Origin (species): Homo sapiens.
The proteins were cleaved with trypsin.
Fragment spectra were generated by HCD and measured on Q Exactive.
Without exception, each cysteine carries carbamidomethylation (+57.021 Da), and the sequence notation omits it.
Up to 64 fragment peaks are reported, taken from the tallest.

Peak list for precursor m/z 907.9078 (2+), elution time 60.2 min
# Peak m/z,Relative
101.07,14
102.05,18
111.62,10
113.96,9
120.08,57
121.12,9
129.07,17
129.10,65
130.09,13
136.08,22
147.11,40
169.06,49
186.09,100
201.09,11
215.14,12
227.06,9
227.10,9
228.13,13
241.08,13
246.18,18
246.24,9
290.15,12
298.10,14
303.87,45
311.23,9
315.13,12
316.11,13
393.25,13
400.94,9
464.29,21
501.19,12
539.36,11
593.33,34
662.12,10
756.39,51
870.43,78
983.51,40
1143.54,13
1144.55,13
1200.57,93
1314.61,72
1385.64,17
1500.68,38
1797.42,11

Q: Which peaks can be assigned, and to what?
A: y1 +K (147.11); y2 +V (246.18); y3 +F (393.25); y4 +A (464.29); y5 +E (593.33); y6 +Y (756.39); y7 +N (870.43); y8 +I (983.51); y9 +C (1143.54); y10 +G (1200.57); y11 +N (1314.61); y12 +A (1385.64); y13 +D (1500.68); b2 +GQ (186.09); b3 +E (315.13); b5 +DA (501.19); y1-H2O (129.10); y1-NH3 (130.09); b2-NH3 (169.06); b3-NH3 (298.10); internal EA (201.09); internal IN (228.13); internal EDA (316.11); imm(Q) (101.07); imm(E) (102.05); imm(F) (120.08); imm(Y) (136.08)

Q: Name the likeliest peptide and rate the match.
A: GQEDANGCINYEAFVK (almost certain)

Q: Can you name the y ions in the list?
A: y1, y2, y3, y4, y5, y6, y7, y8, y9, y10, y11, y12 and y13.

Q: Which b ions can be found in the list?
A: b2, b3 and b5.

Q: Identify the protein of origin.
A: Myosin light chain 4 (MYL4, P12829), residues 177 to 192.

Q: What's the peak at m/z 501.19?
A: m/z 501.19, ion b5, the first 5 residues (GQEDA), charge 1+.